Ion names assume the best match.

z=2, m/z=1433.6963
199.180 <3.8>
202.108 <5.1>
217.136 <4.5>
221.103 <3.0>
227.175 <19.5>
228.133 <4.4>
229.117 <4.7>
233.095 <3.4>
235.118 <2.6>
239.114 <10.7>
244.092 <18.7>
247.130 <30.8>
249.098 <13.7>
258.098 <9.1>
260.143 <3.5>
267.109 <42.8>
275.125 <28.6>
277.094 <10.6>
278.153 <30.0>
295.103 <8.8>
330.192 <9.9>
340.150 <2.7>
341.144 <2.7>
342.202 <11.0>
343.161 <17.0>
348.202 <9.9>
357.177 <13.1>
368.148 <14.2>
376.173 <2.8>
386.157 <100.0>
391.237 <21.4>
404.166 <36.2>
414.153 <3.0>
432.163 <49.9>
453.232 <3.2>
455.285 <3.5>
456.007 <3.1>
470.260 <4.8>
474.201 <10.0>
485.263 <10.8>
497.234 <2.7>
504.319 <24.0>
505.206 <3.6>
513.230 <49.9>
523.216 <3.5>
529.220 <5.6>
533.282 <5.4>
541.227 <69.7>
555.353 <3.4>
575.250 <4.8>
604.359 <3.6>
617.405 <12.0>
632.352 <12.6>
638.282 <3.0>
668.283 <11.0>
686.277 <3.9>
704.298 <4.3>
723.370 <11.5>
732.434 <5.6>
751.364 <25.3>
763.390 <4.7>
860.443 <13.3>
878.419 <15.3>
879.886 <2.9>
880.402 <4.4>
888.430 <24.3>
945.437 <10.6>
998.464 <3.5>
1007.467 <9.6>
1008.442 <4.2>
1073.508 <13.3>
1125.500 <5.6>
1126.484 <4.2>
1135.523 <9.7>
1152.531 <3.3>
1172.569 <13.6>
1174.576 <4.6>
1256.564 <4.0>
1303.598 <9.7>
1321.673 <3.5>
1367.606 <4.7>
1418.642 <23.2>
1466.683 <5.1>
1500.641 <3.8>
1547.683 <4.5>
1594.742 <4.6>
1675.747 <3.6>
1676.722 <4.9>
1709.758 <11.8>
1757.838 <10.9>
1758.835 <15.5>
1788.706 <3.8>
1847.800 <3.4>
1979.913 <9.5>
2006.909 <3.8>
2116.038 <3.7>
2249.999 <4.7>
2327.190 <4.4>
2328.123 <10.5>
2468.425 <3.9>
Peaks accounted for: {"b3-18": 386.157, "b4": 541.227, "a4": 513.230, "b2": 267.109, "b3": 404.166, "internal HH-28": 247.130, "y2": 278.153, "internal HH": 275.125, "b6": 751.364, "b7": 888.430, "y4": 504.319, "b12": 1418.642, "y3": 391.237, "internal IL": 227.175, "internal QD": 244.092, "internal VQD": 343.161, "b2-18": 249.098, "b10": 1172.569, "b9": 1073.508, "internal QDI": 357.177, "internal PLHGQV": 632.352, "y5": 617.405, "a6": 723.370, "internal DIL": 342.202, "internal HHPL": 485.263, "a2": 239.114, "b8": 945.437, "internal QVMD": 474.201, "internal HPL": 348.202, "b11": 1303.598, "y6": 732.434, "b19^2": 1125.500, "internal PLHGQ": 533.282, "internal QDIL": 470.260, "internal DI": 229.117, "b19": 2249.999, "b13": 1547.683, "internal QV": 228.133, "b17": 2006.909, "internal IL-28": 199.180, "y18": 2116.038, "b14": 1675.747, "b4-18": 523.216, "y2-18": 260.143, "internal DILL": 455.285, "internal TM": 233.095, "b5": 638.282, "b15-18^2": 879.886, "a3": 376.173, "internal HP": 235.118}
Putative peptide: HEHHPLHGQVMDEQTMVQDILLMK (very high)
Molecular formula: C123H196N36O37S3; Mass error: +2.0 ppm; Explained intensity: 69%; Cleavages seen: 19 of 23; Observed mass: 2865.378 Da; Order taken from the database: H1-E2, T15-V17, M23-K24

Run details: Digestion protease: trypsin. The technique used to fragment the peptides was HCD.